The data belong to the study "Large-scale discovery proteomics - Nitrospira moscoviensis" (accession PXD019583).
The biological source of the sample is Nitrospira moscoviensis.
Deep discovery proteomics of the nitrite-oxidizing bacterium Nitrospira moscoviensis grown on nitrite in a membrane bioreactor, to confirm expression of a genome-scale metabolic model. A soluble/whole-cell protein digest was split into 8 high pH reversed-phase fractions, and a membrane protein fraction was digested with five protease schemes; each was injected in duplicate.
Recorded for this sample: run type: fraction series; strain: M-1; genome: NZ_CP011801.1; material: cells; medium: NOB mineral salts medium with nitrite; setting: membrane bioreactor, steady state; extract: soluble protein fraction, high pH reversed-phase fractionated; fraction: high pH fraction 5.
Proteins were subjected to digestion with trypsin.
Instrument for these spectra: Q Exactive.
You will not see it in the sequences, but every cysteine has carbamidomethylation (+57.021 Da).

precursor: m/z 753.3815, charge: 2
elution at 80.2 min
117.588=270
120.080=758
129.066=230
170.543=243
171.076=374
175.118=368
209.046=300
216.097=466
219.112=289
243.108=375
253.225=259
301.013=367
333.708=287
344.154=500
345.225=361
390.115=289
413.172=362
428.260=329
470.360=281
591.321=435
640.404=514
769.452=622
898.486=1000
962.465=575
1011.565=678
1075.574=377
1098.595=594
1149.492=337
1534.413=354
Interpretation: AGNTSLEEIVM(+15.99)GLR, probability 99%
Bond coverage: 7 of 13; Protein: 2-isopropylmalate synthase (leuA, A0A0K2G8K3); Species: Nitrospira moscoviensis; Observed mass: 1504.748 Da
Annotated peaks:
117.588=270 = n/a
120.080=758 = n/a
129.066=230 = b2
170.543=243 = n/a
171.076=374 = n/a
175.118=368 = y1
209.046=300 = n/a
216.097=466 = n/a
219.112=289 = n/a
243.108=375 = b3
253.225=259 = n/a
301.013=367 = n/a
333.708=287 = n/a
344.154=500 = b4
345.225=361 = y3
390.115=289 = n/a
413.172=362 = b5-H2O
428.260=329 = y4-CH4SO
470.360=281 = n/a
591.321=435 = y5
640.404=514 = n/a
769.452=622 = y7-CH4SO
898.486=1000 = n/a
962.465=575 = n/a
1011.565=678 = n/a
1075.574=377 = y9
1098.595=594 = n/a
1149.492=337 = n/a
1534.413=354 = n/a